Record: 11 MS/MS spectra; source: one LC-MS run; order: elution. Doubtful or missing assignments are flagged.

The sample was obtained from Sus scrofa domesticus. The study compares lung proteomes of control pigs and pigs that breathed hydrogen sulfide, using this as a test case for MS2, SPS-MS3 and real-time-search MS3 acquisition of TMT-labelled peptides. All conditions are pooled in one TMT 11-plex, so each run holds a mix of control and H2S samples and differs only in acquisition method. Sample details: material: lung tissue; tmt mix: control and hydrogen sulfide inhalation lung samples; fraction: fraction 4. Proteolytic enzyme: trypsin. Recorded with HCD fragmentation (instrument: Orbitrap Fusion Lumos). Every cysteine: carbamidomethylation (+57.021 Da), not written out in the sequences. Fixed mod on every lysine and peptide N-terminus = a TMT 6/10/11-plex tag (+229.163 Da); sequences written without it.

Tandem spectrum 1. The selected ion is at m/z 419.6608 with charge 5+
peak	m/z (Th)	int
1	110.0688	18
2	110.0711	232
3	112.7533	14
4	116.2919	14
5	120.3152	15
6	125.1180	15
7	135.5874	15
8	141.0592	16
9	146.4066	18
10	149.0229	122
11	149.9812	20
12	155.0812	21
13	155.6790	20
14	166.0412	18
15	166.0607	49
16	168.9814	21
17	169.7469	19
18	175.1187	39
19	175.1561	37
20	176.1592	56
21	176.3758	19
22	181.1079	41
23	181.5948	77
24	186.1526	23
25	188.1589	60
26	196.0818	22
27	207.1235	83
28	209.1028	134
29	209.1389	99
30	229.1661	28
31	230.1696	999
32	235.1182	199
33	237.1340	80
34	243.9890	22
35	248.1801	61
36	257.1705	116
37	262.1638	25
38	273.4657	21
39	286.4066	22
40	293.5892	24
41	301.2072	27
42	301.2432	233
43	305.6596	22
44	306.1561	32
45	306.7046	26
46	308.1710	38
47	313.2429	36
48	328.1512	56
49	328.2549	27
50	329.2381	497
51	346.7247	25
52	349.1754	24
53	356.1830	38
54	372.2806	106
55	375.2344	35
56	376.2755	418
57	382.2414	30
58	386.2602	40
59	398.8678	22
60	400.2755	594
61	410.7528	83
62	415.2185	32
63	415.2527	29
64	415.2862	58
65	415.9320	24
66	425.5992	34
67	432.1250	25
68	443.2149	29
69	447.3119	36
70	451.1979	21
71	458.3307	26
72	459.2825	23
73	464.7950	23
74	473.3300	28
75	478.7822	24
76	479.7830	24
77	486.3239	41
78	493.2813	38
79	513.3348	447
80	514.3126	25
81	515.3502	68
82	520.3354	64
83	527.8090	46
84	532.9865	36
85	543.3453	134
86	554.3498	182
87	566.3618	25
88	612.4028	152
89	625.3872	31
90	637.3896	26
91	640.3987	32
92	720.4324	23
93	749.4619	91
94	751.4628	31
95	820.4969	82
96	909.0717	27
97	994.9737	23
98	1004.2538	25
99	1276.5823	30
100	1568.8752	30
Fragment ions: y1 (376.2755) | y2 (513.3348) | y2(2+) (257.1705) | y3 (612.4028) | y3(2+) (306.7046) | y4 (749.4619) | y4(2+) (375.2344) | y5 (820.4969) | y5(2+) (410.7528) | y7(2+) (527.8090) | y11(3+) (532.9865) | b1 (329.2381) | b2 (400.2755) | b4 (554.3498) | b5 (625.3872) | b7(2+) (520.3354) | b9(2+) (637.3896) | a1 (301.2432) | a2 (372.2806) | internal-PG (155.0812) | internal-HA-CO (181.1079) | internal-PH-CO (207.1235) | internal-HA (209.1028) | internal-HV-CO (209.1389) | internal-PH (235.1182) | internal-HV (237.1340) | internal-PHA (306.1561) | internal-AHV (308.1710) | internal-GK (415.2862) | internal-PHAH (443.2149) | internal-AGK (486.3239) | internal-GAGK (543.3453) | internal-PGAGK (640.3987) | immonium H (110.0711) | whole tag (230.1696)
Candidates:
1. VAPGAGKPHAHVHK picked at isotope +1, almost certain, 99%
Elemental formula: C87[13C]12H160N25[15N]3O21
Monoisotopic mass: 2092.2626 Da
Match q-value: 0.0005

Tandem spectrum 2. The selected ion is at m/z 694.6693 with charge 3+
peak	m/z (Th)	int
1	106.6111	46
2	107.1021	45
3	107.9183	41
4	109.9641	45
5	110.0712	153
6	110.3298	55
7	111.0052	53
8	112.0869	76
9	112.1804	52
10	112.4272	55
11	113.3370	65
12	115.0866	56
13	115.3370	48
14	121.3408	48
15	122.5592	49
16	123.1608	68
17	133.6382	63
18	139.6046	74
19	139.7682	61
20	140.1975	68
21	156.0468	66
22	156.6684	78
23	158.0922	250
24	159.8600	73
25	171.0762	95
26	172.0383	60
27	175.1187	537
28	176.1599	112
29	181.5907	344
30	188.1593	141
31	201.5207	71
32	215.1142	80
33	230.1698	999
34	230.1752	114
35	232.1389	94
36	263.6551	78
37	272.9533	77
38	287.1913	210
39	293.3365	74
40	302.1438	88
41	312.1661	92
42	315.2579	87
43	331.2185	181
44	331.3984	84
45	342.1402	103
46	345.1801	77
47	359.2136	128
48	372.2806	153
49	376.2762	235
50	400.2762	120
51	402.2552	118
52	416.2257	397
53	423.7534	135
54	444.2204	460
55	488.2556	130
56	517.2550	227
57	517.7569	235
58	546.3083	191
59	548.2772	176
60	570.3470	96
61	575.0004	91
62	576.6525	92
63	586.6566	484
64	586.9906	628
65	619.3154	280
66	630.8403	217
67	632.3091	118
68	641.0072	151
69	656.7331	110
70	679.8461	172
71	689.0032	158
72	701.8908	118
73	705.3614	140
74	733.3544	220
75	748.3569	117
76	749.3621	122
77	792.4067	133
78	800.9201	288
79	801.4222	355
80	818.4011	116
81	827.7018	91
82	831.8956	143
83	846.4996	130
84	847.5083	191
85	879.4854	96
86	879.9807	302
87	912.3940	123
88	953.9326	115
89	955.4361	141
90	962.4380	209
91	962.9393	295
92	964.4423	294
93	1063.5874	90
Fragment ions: y1 (175.1187) | y2 (232.1389) | y6 (548.2772) | y7 (619.3154) | y8 (748.3569) | y10(2+) (517.2550) | b1 (359.2136) | b2 (488.2556) | b4 (632.3091) | b5 (733.3544) | b17(2+) (953.9326) | y1-NH3 (158.0922) | y2-NH3 (215.1142) | y3-NH3 (302.1438) | a1 (331.2185) | a5 (705.3614) | immonium R-NH3 (112.0869) | whole tag (230.1698) | y10(2+) isotope (517.7569) | y8 isotope (749.3621)
Candidates:
1. EESGTISDREEAGATSGR picked at isotope +1, almost certain, 99%
Elemental formula: C79[13C]4H138N25[15N]O36
Monoisotopic mass: 2079.9872 Da
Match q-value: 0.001

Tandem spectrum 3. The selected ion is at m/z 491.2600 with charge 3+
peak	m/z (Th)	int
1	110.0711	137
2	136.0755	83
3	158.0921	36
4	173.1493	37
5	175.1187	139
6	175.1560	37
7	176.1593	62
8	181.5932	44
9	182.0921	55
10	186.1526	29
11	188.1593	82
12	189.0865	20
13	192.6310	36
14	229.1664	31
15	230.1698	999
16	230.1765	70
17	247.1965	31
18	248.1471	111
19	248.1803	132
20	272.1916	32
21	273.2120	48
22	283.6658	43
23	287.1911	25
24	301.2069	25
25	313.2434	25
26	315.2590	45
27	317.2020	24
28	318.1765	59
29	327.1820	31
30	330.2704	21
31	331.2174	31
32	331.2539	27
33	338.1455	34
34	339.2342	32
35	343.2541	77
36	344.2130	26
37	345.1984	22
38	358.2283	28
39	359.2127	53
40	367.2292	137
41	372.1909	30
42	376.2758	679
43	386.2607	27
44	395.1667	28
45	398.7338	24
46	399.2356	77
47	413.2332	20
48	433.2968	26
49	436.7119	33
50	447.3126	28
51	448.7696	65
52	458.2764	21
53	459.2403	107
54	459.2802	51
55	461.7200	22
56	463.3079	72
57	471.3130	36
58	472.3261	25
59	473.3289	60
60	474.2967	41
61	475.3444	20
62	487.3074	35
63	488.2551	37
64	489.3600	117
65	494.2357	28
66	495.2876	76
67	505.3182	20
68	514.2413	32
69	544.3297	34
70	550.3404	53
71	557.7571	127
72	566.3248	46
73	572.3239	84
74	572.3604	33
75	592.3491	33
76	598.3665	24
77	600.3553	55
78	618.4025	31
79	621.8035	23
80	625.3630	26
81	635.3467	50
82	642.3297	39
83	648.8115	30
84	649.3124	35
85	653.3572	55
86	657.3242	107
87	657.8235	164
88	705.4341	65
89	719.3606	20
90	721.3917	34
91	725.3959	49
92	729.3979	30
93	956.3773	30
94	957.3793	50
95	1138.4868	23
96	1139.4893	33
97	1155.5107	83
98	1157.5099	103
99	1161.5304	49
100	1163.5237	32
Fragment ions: y1 (376.2758) | y2 (463.3079) | y4(2+) (372.1909) | y5(2+) (436.7119) | b1 (343.2541) | b2 (471.3130) | b3 (600.3553) | b4 (729.3979) | a1 (315.2590) | a3 (572.3604) | whole tag (230.1698)
Candidates:
1. LQEEEESK + a sodium ion in place of a proton (+21.982 Da) (site open), highly likely, 90%

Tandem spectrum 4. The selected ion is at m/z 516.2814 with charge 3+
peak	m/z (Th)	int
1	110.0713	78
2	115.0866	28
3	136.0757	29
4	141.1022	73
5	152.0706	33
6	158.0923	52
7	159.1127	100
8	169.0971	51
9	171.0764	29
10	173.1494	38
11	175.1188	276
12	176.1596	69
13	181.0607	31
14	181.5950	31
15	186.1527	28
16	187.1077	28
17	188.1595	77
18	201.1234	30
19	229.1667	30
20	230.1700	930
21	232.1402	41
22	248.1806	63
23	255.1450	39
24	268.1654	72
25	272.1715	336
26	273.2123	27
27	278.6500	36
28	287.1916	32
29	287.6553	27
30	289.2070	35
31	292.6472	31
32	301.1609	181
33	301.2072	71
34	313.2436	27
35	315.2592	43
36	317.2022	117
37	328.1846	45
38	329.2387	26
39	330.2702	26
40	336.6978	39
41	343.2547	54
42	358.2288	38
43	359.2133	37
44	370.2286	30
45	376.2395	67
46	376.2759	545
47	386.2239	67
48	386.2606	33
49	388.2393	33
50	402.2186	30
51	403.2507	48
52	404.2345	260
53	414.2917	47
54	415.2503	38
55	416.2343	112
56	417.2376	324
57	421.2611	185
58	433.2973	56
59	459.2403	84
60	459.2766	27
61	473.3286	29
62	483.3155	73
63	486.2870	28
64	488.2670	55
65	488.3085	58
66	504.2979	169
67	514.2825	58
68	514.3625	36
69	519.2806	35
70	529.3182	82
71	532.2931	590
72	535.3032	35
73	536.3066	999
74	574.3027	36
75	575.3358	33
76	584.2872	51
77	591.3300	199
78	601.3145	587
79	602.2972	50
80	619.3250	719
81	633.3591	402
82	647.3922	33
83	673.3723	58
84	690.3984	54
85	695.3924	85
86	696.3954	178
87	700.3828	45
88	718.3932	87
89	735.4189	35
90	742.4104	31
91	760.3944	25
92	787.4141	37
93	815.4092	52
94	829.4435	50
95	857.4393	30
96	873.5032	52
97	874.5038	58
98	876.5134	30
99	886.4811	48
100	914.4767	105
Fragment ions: y1 (376.2759) | y2 (536.3066) | y3 (633.3591) | y5 (829.4435) | b1 (317.2022) | b2 (404.2345) | b3 (532.2931) | b4 (619.3250) | b5 (718.3932) | b6 (815.4092) | b7 (914.4767) | y2-NH3 (519.2806) | b2-H2O (386.2239) | b3-H2O (514.2825) | b4-H2O (601.3145) | b4-NH3 (602.2972) | b5-H2O (700.3828) | a1 (289.2070) | a2 (376.2395) | a3 (504.2979) | a4 (591.3300) | a5 (690.3984) | a6 (787.4141) | a7 (886.4811) | internal-SV-CO (159.1127) | internal-SV-H2O (169.0971) | internal-SV (187.1077) | whole tag (230.1700)
Candidates:
1. SSQSVN[Ammonia-loss]VPCK, more likely than not, 75%
2. anything else, less likely, 25%

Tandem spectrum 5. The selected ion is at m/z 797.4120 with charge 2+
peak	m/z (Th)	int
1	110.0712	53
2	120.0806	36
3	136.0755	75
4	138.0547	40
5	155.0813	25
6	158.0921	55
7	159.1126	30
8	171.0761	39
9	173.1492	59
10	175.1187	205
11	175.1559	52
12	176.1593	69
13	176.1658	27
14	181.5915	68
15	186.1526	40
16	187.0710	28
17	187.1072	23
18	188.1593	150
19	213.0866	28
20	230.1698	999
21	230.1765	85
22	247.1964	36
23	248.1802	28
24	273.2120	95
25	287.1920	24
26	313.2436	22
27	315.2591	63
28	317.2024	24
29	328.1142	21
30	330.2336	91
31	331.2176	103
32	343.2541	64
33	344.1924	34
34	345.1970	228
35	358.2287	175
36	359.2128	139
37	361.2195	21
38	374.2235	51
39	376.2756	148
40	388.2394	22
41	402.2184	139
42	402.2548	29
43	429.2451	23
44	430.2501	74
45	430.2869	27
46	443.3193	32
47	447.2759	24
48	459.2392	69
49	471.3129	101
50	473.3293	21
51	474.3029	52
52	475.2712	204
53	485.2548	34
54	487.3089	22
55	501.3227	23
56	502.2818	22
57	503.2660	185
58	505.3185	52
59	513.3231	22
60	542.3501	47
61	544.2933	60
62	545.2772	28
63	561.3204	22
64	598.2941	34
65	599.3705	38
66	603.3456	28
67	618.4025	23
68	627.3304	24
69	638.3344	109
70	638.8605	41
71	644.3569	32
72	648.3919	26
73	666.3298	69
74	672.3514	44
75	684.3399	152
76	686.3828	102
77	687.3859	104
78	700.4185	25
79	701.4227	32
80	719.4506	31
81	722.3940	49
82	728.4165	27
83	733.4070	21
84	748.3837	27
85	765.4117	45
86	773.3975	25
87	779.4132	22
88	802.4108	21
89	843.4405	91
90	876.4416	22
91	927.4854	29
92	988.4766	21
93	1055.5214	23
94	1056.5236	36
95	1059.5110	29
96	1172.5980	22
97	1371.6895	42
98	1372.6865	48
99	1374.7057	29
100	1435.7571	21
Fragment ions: y1 (175.1187) | y3 (361.2195) | y4 (474.3029) | y5 (603.3456) | b1 (358.2287) | b2 (471.3129) | b3 (542.3501) | b4 (599.3705) | b5 (728.4165) | b6 (843.4405) | y1-NH3 (158.0921) | y3-NH3 (344.1924) | y6-CH4SO (686.3828) | b8-CH4SO (1055.5214) | a1 (330.2336) | a2 (443.3193) | a5 (700.4185) | whole tag (230.1698) | y6-CH4SO isotope (687.3859) | a5 isotope (701.4227) | b8-CH4SO isotope (1056.5236)
Candidates:
1. QLAGEDM[Oxidation]EISVR picked at isotope +1, almost certain, 99%
Elemental formula: C63[13C]4H114N17[15N]O24S
Monoisotopic mass: 1591.8079 Da
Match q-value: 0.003

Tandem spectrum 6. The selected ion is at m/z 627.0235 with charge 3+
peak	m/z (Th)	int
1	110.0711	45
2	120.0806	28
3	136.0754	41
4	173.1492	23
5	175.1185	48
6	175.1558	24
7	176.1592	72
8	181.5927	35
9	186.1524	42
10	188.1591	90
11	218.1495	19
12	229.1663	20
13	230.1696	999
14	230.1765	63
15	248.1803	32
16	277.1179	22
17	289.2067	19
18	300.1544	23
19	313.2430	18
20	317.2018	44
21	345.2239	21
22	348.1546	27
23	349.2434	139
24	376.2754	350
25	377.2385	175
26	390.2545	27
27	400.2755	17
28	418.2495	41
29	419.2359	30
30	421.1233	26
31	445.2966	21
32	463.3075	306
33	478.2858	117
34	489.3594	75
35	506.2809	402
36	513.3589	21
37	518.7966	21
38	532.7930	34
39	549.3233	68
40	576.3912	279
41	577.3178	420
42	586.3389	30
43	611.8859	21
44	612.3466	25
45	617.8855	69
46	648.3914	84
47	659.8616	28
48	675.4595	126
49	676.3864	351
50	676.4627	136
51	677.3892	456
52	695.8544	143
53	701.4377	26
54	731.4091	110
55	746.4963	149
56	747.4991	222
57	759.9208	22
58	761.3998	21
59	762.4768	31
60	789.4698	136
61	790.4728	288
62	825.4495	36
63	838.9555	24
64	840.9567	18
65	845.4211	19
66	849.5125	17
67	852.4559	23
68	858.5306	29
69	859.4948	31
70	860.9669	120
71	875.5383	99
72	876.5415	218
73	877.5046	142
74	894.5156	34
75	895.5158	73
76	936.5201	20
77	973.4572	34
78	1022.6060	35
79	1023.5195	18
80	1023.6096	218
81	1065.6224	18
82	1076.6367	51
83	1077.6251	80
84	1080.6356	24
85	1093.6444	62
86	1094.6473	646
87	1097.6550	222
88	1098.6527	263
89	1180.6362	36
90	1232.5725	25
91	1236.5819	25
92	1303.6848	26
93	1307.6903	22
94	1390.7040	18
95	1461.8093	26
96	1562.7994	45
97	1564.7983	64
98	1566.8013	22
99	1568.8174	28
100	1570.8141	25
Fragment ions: y1 (376.2754) | y2 (489.3594) | y4 (701.4377) | y8 (1180.6362) | y11 (1461.8093) | y11(2+) (731.4091) | b1 (317.2018) | b2 (418.2495) | b4 (586.3389) | b11 (1390.7040) | a1 (289.2067) | a2 (390.2545) | whole tag (230.1696)
Candidates:
1. STPAITLENPDIK with a sodium ion in place of a proton (+21.982 Da); the site is not settled, about even, 40%
2. anything else, about even, 60%

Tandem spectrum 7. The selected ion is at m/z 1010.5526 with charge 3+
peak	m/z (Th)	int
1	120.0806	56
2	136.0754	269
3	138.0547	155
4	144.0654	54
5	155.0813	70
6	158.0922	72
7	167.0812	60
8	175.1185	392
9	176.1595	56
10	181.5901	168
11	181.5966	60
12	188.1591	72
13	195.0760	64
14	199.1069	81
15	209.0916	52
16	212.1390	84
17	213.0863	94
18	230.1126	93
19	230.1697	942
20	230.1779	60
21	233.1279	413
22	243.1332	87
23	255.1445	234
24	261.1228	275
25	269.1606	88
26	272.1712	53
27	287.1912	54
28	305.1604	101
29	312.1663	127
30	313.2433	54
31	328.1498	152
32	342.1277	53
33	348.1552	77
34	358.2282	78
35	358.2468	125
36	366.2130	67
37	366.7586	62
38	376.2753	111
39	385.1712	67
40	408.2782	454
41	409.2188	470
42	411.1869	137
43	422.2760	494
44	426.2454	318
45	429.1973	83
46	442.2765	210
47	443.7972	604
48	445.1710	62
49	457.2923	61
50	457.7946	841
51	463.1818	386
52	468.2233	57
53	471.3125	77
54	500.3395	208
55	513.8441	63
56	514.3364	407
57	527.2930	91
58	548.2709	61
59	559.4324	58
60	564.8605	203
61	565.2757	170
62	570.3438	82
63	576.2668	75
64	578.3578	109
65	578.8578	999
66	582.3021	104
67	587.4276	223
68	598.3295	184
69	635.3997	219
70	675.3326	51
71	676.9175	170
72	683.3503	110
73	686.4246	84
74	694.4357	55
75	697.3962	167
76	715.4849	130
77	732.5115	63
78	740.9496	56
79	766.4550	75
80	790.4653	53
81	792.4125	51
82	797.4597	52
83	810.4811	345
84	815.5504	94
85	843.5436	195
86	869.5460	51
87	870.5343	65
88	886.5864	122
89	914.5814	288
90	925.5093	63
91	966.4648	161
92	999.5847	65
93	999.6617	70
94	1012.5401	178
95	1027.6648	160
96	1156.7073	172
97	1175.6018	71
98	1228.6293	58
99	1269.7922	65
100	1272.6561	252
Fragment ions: y1 (175.1185) | y2 (272.1712) | y4 (426.2454) | y5 (527.2930) | y6 (598.3295) | y7 (697.3962) | y8 (810.4811) | y9 (925.5093) | y10 (1012.5401) | y11 (1175.6018) | y12 (1272.6561) | b1 (587.4276) | b2 (715.4849) | b2(2+) (358.2468) | b3 (843.5436) | b3(2+) (422.2760) | b4 (914.5814) | b4(2+) (457.7946) | b5 (1027.6648) | b5(2+) (514.3364) | b6 (1156.7073) | b6(2+) (578.8578) | b7 (1269.7922) | b7(2+) (635.3997) | y1-NH3 (158.0922) | y2-NH3 (255.1445) | y3-NH3 (312.1663) | y4-NH3 (409.2188) | b6-NH3(2+) (570.3438) | b8-H2O(2+) (676.9175) | b9-H2O(2+) (740.9496) | a1 (559.4324) | a3 (815.5504) | a4 (886.5864) | internal-PG (155.0813) | internal-TP (199.1069) | internal-TQ (230.1126) | internal-PY-CO (233.1279) | internal-IE (243.1332) | internal-PY (261.1228) | internal-PYS (348.1552) | internal-PYSD (463.1818) | internal-PYSDI (576.2668) | internal-PYSDIV (675.3326) | immonium Y (136.0754) | whole tag (230.1697)
Candidates:
1. KQQAIELTQEEPYSDIVATPGPR picked at isotope +1, almost certain, 99%
Elemental formula: C128[13C]8H220N32[15N]2O43
Monoisotopic mass: 3027.6283 Da
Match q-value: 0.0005
Protein match: Double-strand-break repair protein rad21-like protein (RAD21, A0A0B8S022)
Organism: Sus scrofa

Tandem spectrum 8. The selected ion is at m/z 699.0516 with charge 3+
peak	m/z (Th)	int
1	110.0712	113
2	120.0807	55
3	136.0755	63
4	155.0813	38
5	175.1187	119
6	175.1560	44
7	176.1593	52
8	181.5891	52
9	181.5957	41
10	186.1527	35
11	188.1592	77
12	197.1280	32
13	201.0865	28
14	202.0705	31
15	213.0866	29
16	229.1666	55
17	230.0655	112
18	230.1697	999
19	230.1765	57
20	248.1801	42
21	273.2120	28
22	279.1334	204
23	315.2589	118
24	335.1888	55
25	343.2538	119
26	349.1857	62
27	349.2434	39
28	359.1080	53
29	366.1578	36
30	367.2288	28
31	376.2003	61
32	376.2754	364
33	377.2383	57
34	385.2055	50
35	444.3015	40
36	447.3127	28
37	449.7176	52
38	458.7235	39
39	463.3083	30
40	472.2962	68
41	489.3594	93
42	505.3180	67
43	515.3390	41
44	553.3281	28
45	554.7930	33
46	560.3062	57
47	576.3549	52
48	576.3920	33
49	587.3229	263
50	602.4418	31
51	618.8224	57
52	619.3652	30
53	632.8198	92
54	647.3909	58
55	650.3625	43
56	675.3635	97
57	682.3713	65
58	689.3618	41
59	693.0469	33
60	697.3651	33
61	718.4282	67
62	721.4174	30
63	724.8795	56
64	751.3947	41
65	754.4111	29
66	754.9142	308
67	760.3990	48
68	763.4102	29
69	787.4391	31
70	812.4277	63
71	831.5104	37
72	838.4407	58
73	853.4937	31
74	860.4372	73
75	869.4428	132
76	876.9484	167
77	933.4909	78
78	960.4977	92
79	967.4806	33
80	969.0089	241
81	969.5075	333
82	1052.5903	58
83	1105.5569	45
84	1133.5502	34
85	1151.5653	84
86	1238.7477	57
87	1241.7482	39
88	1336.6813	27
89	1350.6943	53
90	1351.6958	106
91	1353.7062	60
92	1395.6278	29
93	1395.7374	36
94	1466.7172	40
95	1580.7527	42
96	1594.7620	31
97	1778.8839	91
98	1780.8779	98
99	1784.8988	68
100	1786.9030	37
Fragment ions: none made
Candidates: unassigned

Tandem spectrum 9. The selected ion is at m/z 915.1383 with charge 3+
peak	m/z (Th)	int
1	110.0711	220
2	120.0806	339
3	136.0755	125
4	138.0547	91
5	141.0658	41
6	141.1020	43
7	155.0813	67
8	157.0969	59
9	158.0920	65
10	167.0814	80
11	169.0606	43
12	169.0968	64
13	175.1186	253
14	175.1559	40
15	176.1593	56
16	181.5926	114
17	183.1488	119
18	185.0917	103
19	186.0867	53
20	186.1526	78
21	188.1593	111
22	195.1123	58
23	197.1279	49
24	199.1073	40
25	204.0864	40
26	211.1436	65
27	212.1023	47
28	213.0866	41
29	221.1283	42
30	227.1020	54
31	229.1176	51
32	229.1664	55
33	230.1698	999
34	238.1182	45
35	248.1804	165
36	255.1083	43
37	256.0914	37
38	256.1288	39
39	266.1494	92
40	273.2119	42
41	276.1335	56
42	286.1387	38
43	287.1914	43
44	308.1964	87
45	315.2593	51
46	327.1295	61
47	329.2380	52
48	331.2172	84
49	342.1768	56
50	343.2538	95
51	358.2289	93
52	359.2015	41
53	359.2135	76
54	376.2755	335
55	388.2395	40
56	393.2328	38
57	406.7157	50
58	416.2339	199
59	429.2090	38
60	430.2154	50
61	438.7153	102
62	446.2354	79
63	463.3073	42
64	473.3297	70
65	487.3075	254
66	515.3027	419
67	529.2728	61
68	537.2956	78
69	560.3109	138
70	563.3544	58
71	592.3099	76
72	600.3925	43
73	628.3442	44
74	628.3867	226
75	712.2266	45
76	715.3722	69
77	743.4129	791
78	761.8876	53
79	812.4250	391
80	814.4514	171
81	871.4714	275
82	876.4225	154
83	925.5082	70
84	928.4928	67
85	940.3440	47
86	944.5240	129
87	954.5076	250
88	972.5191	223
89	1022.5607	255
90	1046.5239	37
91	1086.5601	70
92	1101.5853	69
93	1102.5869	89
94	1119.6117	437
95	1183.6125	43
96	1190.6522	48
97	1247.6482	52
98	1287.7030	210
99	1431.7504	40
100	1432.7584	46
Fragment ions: y1 (175.1186) | y3 (359.2015) | y4 (446.2354) | y8 (876.4225) | y8(2+) (438.7153) | y10 (1086.5601) | y11 (1183.6125) | y11(2+) (592.3099) | b1 (359.2135) | b2 (416.2339) | b3 (515.3027) | b4 (628.3867) | b5 (743.4129) | b6 (814.4514) | b7 (871.4714) | b8 (972.5191) | b10 (1247.6482) | y1-NH3 (158.0920) | y3-NH3 (342.1768) | y4-NH3 (429.2090) | y5-CH4SO (529.2728) | y6-CH4SO (628.3442) | y7-CH4SO (715.3722) | y8-CH4SO (812.4250) | y8-CH4SO(2+) (406.7157) | y9-CH4SO (925.5082) | y10-CH4SO (1022.5607) | y11-CH4SO (1119.6117) | y11-CH4SO(2+) (560.3109) | y12-CH4SO (1190.6522) | y13-CH4SO (1287.7030) | y15-CH4SO (1431.7504) | b8-H2O (954.5076) | b9-H2O (1101.5853) | a1 (331.2172) | a2 (388.2395) | a3 (487.3075) | a4 (600.3925) | a8 (944.5240) | internal-PA-CO (141.1020) | internal-GV (157.0969) | internal-SP-H2O (167.0814) | internal-PA (169.0968) | internal-PL-CO (183.1488) | internal-SP (185.0917) | internal-QG (186.0867) | internal-PP (195.1123) | internal-PL (211.1436) | internal-ID (229.1176) | internal-SPA-H2O (238.1182) | internal-SPA (256.1288) | internal-PAP (266.1494) | internal-FQ (276.1335) | internal-PPL (308.1964) | immonium F (120.0806) | whole tag (230.1698) | b9-H2O isotope (1102.5869) | y15-CH4SO isotope (1432.7584)
Candidates:
1. EGVIDAGTFQGSPAPPLPSVM[Oxidation]SPSR picked at isotope +1, highly likely, 85%
2. EGVIDAGTFQGSPAPPLP[Oxidation]SVMSPSR picked at isotope +1, less likely, 15%
Positional isomers that this scan does not fully resolve.
Elemental formula: C117[13C]4H193N30[15N]O39S
Monoisotopic mass: 2741.3897 Da
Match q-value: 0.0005

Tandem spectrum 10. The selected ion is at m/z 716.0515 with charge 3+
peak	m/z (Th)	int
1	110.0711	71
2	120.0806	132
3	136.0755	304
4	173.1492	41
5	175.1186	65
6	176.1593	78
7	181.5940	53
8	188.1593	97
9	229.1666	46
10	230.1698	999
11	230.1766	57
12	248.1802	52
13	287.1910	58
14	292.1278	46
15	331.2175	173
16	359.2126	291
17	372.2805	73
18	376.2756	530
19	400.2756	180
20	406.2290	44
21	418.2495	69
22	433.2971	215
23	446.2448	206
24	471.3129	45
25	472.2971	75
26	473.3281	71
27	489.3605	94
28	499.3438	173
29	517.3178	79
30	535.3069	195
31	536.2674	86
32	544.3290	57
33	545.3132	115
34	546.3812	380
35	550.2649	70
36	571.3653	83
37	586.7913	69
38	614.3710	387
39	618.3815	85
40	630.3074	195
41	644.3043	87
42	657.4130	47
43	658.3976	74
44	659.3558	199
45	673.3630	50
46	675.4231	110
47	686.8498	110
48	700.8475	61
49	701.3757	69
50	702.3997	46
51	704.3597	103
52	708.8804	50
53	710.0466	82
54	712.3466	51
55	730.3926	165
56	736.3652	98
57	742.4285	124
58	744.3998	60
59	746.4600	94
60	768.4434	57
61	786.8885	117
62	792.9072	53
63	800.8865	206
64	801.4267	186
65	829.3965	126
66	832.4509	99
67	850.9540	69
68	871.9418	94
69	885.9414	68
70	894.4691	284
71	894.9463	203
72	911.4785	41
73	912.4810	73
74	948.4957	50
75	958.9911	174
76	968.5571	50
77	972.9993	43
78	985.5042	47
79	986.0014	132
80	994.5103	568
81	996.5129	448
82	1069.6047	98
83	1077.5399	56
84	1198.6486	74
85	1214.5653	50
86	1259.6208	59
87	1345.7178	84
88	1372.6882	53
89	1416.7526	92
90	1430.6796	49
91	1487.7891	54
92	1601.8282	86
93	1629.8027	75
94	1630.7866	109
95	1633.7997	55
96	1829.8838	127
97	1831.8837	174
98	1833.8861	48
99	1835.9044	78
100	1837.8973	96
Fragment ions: none made
Candidates: unidentified

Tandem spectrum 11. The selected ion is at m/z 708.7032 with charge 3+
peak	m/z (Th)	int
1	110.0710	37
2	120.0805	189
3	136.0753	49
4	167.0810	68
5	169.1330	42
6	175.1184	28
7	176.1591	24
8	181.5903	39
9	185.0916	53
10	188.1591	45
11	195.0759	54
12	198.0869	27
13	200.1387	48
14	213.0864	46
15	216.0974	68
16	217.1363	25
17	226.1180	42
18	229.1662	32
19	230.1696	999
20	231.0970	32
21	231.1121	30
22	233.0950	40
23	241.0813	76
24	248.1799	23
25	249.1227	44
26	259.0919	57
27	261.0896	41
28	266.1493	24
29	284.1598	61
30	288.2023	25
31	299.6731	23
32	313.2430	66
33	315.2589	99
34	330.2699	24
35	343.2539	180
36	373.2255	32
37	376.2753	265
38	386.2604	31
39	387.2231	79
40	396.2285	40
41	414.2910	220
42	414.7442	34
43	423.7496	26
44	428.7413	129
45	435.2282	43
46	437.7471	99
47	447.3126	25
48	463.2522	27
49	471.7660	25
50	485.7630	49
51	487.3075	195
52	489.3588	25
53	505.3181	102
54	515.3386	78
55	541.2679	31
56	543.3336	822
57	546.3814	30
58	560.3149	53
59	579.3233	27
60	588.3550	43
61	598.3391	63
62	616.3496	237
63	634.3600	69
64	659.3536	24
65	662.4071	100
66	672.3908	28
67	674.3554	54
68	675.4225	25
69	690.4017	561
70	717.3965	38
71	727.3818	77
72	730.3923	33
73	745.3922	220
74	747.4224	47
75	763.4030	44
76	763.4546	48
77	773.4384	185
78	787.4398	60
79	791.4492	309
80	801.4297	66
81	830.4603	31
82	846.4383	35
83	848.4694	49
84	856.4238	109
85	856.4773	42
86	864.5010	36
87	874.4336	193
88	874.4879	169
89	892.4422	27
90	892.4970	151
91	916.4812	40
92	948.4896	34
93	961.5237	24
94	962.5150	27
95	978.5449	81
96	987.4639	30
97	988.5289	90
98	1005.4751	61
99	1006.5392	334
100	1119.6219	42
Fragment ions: none made
Candidates: unknown